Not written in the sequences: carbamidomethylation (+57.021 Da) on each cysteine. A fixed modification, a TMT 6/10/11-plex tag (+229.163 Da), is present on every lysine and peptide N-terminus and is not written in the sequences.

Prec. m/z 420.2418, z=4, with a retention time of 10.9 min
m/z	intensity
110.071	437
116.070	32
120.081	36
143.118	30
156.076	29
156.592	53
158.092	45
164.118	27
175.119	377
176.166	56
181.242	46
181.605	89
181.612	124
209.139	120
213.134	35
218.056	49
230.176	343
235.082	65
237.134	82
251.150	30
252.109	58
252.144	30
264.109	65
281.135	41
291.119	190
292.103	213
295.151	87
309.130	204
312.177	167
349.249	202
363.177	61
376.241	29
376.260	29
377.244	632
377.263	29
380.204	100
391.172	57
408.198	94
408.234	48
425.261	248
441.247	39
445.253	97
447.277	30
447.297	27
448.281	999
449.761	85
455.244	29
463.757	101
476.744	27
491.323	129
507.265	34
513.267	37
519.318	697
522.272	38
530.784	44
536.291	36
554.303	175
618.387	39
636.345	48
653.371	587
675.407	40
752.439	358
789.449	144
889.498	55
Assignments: [(175.119, "y1"), (312.177, "y2"), (156.592, "y2²⁺"), (425.261, "y3"), (213.134, "y3²⁺"), (554.303, "y4"), (653.371, "y5"), (752.439, "y6"), (889.498, "y7"), (445.253, "y7²⁺"), (530.784, "y9²⁺"), (675.407, "b5"), (789.449, "b6"), (463.757, "b7²⁺"), (158.092, "y1-NH3"), (295.151, "y2-NH3"), (408.234, "y3-NH3"), (536.291, "y4-H2O"), (636.345, "y5-NH3"), (522.272, "y9-NH3²⁺"), (455.244, "b7-NH3²⁺"), (209.139, "int(HV-CO)"), (237.134, "int(HV)"), (251.150, "int(LH)"), (252.109, "int(NH)"), (309.130, "int(GNH)"), (408.198, "int(VGNH)"), (110.071, "imm H"), (120.081, "imm F")]
Proposed sequence: FAAVGNHVVELHR
Reliability: 99%
Calculated monoisotopic mass: 1676.9314 Da
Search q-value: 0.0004
Taxon: Escherichia coli
Measured neutral mass: 1676.938 Da
Cleavage: one end was not made by the enzyme

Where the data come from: The sample is from Escherichia coli. Conditions of this sample: strain: DH5-alpha; material: cell lysate digest; medium: LB broth. The proteins underwent trypsin digestion. The instrument in this experiment was Orbitrap Fusion; ions were fragmented by HCD.